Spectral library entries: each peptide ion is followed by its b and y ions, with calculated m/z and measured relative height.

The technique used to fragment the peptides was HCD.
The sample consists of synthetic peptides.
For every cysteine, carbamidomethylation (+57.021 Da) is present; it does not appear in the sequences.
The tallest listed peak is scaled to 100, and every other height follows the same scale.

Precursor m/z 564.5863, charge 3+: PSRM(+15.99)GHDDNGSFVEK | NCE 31
147.113 100 y1
185.092 6 b2
276.155 45 y2
341.193 4 b3
341.658 39 b6^2
375.224 14 y3
399.172 42 b7^2
456.685 49 b8^2
513.707 21 b9^2
522.292 11 y4
542.217 17 b10^2
574.254 13 y10^2
585.733 71 b11^2
659.267 91 b12^2
666.346 26 y6
682.309 12 b6
708.802 49 b13^2
754.333 12 y13^2
773.323 29 b14^2
780.389 34 y7
797.336 4 b7
797.849 26 y14^2
895.416 27 y8
912.363 5 b8
1010.443 28 y9
1026.406 5 b9

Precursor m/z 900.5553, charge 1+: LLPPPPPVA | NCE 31
227.175 2 b2
286.176 7 y3
383.229 38 y4
421.281 2 b4
480.282 100 y5
577.334 43 y6
674.387 98 y7

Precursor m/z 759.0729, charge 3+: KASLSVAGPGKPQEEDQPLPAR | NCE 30
175.119 17 y1
200.139 28 b2
246.156 3 y2
277.176 3 y5^2
287.171 13 b3
343.209 51 y3
357.711 2 b8^2
400.255 24 b4
456.293 4 y4
487.287 13 b5
498.795 5 b11^2
547.322 8 b12^2
553.346 62 y5
586.356 36 b6
591.791 2 y10^2
611.351 5 b13^2
640.318 91 y11^2
657.393 38 b7
675.872 6 b14^2
681.404 69 y6
704.365 12 y12^2
714.414 32 b8
732.876 3 y13^2
740.394 10 b15^2
781.402 48 y14^2
796.431 21 y7
797.907 29 b16^2
809.913 80 y15^2
845.431 95 y16^2
861.936 15 b17^2
868.489 18 b10
894.966 33 y17^2
925.474 22 y8
938.482 71 y18^2
967.005 5 b19^2
995.024 14 y19^2
996.584 37 b11
1038.540 54 y20^2
1054.516 30 y9
1074.058 37 y21^2
1182.575 7 y10
1279.628 100 y11
1407.723 2 y12
1561.797 2 y14
1618.818 3 y15
1689.855 2 y16

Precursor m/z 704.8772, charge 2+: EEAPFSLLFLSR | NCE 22
175.119 6 y1
259.092 15 b2
262.151 18 y2
330.130 18 b3
375.235 7 y3
522.303 25 y4
540.316 100 y9^2
575.835 37 y10^2
635.388 22 y5
835.504 17 y7
1079.625 60 y9
1150.662 16 y10

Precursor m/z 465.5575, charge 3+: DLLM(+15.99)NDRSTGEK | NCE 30
147.113 16 y1
229.118 15 b2
261.132 1 y5^2
276.155 1 y2
333.177 3 y3
339.182 1 y6^2
342.202 2 b3
434.225 2 y4
453.717 11 y8^2
521.257 5 y5
527.235 49 y9^2
583.777 100 y10^2
640.319 2 y11^2
677.358 3 y6
792.385 1 y7
906.428 7 y8

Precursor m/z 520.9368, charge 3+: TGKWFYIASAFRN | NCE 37
133.061 4 y1
159.076 9 b2
287.171 3 b3
289.162 4 y2
297.653 1 y5^2
392.195 2 b6^2
436.230 26 y3
473.251 8 b4
507.267 29 y4
594.299 82 y5
620.319 20 b5
665.337 100 y6
778.421 15 y7
783.382 45 b6
896.466 4 b7
941.484 2 y8
1088.552 2 y9